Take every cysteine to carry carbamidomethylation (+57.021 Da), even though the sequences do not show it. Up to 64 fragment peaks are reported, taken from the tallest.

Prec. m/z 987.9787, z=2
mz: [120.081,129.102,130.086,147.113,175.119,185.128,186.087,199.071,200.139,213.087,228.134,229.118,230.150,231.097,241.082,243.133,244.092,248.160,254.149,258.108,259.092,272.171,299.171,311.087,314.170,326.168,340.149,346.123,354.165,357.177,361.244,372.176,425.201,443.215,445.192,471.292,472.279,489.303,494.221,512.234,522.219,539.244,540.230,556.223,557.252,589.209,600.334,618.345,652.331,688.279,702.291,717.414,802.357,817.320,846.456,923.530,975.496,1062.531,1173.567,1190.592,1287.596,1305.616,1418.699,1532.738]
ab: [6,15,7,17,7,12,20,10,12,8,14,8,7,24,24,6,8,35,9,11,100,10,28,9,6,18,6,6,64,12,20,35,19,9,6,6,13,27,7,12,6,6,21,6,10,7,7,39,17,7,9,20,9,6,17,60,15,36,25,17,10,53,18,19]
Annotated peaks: y(1)-H2O at 129.102, y(1)-NH3 at 130.086, y(1) at 147.113, internal-LA at 185.128, internal-AN at 186.087, internal-NL-CO at 200.139, internal-NL at 228.134, internal-LD at 229.118, y(2)-H2O at 230.150, a(2) at 231.097, b(2)-H2O at 241.082, internal-EL at 243.133, internal-DQ at 244.092, y(2) at 248.160, internal-EQ at 258.108, b(2) at 259.092, internal-LAN at 299.171, internal-ELA at 314.170, internal-SEE at 346.123, b(3)-H2O at 354.165, internal-LDQ at 357.177, y(3) at 361.244, b(3) at 372.176, b(4)-H2O at 425.201, b(4) at 443.215, internal-SEEV at 445.192, y(4)-H2O at 471.292, y(4)-NH3 at 472.279, y(4) at 489.303, b(5)-H2O at 539.244, b(5)-NH3 at 540.230, b(5) at 557.252, y(5)-H2O at 600.334, y(5) at 618.345, b(6)-H2O at 652.331, y(6) at 717.414, y(7) at 846.456, y(8) at 975.496, y(9) at 1062.531, y(10)-NH3 at 1173.567, y(10) at 1190.592, y(11)-H2O at 1287.596, y(11) at 1305.616, y(12) at 1418.699, y(13) at 1532.738
ID: EELANLDQSEEVEQITK
Probability: 99%
Mods: none; Monoisotopic mass: 1973.9429 Da; Precursor mass error: -0.0 ppm; Bond coverage: 15 of 16; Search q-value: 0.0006; Neutral mass: 1973.943 Da; Residues whose order the peaks leave open: none

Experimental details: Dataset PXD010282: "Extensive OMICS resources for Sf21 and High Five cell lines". Organisms in this study: Spodoptera frugiperda and Trichoplusia ni. Experimental condition: strain: Sf21; material: cells; extract: tryptic peptides, high pH reversed-phase prefractionated; method: MaxQuant Andromeda peak list, HCD FTMS. Digestion was done with trypsin. Fragments with a clear isotope pattern were recalculated as singly charged ions.